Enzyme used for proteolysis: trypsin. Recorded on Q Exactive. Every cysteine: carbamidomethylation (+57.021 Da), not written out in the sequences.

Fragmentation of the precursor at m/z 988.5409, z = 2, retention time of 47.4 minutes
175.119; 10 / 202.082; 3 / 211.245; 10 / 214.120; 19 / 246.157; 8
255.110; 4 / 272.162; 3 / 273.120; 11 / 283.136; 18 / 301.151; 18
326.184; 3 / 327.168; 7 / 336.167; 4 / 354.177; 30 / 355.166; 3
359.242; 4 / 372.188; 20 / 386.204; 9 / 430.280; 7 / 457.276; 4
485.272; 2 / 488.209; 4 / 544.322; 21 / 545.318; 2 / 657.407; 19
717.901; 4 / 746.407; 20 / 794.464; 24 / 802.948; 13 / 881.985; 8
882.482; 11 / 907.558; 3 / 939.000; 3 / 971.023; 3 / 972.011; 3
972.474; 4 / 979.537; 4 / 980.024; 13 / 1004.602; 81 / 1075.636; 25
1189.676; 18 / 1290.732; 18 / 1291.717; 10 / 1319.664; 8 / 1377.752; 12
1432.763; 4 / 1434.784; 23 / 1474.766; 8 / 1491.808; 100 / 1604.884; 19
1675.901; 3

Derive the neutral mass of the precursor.
1975.067 Da, found by subtracting 1.00728 from the m/z and multiplying the difference by 2.

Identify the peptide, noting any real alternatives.
VNSAIGGSTNAPIHLNALAR
Probability: 99%

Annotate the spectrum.
1491.808 = y15, 1004.602 = y9, 354.177 = b4-H2O, 1075.636 = y10, 794.464 = y7, 1434.784 = y14, 544.322 = y5, 746.407 = y15^2, 372.188 = b4, 657.407 = y6, 214.120 = b2, 1604.884 = y16, 283.136 = b3-H2O, 301.151 = b3, 1189.676 = y11, 1290.732 = y12, 802.948 = y16^2, 980.024 = p-NH3^2, 1377.752 = y13, 882.482 = y18^2 isotope, 273.120 = internal NSA, 175.119 = y1, 386.204 = internal NSAI, 1474.766 = y15-NH3, 881.985 = y18^2, 1319.664 = b14, 246.157 = y2, 430.280 = y4, 359.242 = y3, 457.276 = a5, 1432.763 = b15, 979.537 = p-H2O^2, 717.901 = y14^2, 972.474 = b11, 255.110 = internal NSA-H2O, 939.000 = y19^2, 907.558 = y8, 355.166 = b4-NH3, 202.082 = internal NS, 272.162 = internal SAI, 485.272 = b5

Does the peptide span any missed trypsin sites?
It has none.

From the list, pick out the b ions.
b2, b3, b4, b5, b11, b14 and b15.